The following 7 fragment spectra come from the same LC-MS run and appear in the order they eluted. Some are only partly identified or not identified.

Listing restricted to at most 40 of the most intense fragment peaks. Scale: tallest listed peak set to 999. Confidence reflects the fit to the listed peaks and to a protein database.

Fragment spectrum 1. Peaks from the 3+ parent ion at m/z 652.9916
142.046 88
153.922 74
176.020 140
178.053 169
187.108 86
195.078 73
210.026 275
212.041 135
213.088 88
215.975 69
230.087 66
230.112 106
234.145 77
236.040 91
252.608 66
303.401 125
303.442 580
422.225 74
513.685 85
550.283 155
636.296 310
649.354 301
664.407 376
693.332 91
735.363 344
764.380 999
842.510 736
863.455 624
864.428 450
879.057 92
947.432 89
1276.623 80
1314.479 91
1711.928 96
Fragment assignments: 234.145 y2 +SK; 422.225 y4 +ST; 550.283 y5 +Q; 649.354 y6 +V; 764.380 y7 +D; 863.455 y8 +V; 636.296 b6; 735.363 b7 +V; 947.432 b9-H2O; 230.112 int TQ
Potential peptides:
1) GNPHMVVETQVDVQSTSK picked at isotope +1 [90%]
Molecular formula: C81H134N24O30S | Share of listed intensity explained: 42% | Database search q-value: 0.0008 | Organism: Drosophila virilis | Precursor neutral mass: 1955.953 Da (M+1 peak) | Order not fixed by the main ion series: G1-V6, E8-Q10, S15-T16, S17-K18

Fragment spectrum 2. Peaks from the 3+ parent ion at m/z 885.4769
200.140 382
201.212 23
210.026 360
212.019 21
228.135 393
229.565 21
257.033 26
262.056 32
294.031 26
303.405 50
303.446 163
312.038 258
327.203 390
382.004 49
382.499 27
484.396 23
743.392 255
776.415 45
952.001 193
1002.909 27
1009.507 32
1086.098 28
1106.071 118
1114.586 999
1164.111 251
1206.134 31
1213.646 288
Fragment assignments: 952.001 y16 2+; 1009.507 y17 2+ +D; 1114.586 y19 2+ +PL; 1164.111 y20 2+ +V; 776.415 y20 3+; 1213.646 y21 2+ +V; 228.135 b2 +NI; 327.203 b3 +V; 1106.071 y19-NH3 2+; 200.140 a2
Potential peptides:
1) NIVVPLDSLC(+57.02)KEKENTNRPTVAR picked at isotope +1 [60%]
Precursor neutral mass: 2653.409 Da (M+1 peak)

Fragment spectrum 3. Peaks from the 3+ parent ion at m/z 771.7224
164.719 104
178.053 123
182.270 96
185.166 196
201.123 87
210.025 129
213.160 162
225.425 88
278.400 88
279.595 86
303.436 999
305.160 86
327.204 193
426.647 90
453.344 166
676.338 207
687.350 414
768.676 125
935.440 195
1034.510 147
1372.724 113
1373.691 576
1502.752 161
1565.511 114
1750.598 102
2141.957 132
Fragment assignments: 676.338 y6; 935.440 y8 +C(+57.02)V; 1034.510 y9 +V; 1373.691 y12 +PEL; 687.350 y12 2+; 213.160 b2 +VL; 327.204 b3 +N; 185.166 a2
Potential peptides:
1) VLNANADIEPELVC(+57.02)VNSN(+0.98)GKR [75%]
2) VLNANADIEPELVC(+57.02)VN(+0.98)SNGKR [15%]
Organism: Drosophila virilis | Precursor neutral mass: 2312.145 Da

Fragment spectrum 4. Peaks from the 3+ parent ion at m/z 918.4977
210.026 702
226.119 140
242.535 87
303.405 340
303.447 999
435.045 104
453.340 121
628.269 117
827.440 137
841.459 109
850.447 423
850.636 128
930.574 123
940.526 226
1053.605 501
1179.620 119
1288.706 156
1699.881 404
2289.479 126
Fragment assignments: 930.574 y8; 1288.706 y12; 1699.881 y16; 850.447 y16 2+; 827.440 b7; 940.526 b8 +L; 1053.605 b9 +L; 226.119 b2-NH3
Potential peptides:
1) KNQQVTQLLPQGETDAATAEQLKLK picked at isotope +1 [60%]
Precursor neutral mass: 2752.471 Da (M+1 peak)

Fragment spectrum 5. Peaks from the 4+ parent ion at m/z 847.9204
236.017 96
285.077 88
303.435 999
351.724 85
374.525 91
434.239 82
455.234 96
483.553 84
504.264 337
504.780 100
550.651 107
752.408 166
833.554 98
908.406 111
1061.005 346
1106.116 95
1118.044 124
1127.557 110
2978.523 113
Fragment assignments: 434.239 y4; 908.406 y10; 1061.005 y20 2+; 504.264 b9 2+; 1127.557 b19 2+
Potential peptides:
1) VLRGHESEVFIC(+57.02)AWNPSRDLLASGSGDSTAR picked at isotope +1 [60%]
Precursor neutral mass: 3387.652 Da (M+1 peak)

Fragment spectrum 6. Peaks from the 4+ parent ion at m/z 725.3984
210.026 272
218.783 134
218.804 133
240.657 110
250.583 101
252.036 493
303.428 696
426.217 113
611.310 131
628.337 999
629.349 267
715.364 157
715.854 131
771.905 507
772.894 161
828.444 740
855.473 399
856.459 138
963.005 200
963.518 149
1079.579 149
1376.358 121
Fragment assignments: 628.337 y6; 855.473 y8 +NL; 715.364 b12 2+; 771.905 b13 2+ +L; 828.444 b14 2+ +L; 611.310 y6-NH3; 963.005 b17-H2O 2+; 963.518 b17-NH3 2+
Potential peptides:
1) WRVDTNSRLDSVLLLSSVNLPGGELR picked at isotope +2 [60%]
Precursor neutral mass: 2897.564 Da (M+2 peak)

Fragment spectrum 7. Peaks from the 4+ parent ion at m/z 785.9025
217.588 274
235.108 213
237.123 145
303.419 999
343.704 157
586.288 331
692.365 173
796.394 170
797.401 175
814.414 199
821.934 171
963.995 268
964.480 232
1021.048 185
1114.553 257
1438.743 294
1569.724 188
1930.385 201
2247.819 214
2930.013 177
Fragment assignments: 586.288 y6; 1114.553 y11; 1438.743 y14 +PNL; 963.995 y19 2+; 235.108 b2 +SF; 796.394 y8-NH3; 797.401 y8-NH3 iso1
Potential peptides:
1) SFYTSISEALLASAKMPNLDSVQVGGTHSK picked at isotope +2 [60%]
Precursor neutral mass: 3139.581 Da (M+2 peak)

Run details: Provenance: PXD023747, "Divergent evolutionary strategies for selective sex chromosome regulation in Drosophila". Sample from Drosophila virilis. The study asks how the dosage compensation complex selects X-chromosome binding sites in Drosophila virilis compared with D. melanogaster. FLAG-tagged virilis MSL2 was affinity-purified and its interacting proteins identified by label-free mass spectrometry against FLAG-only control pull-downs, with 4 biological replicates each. The sample: treatment: FLAG-only control pull-down; extract: anti-FLAG affinity purification, on-bead tryptic digest. The protease here was trypsin. Instrument used: Q Exactive HF. Fragmentation used: HCD.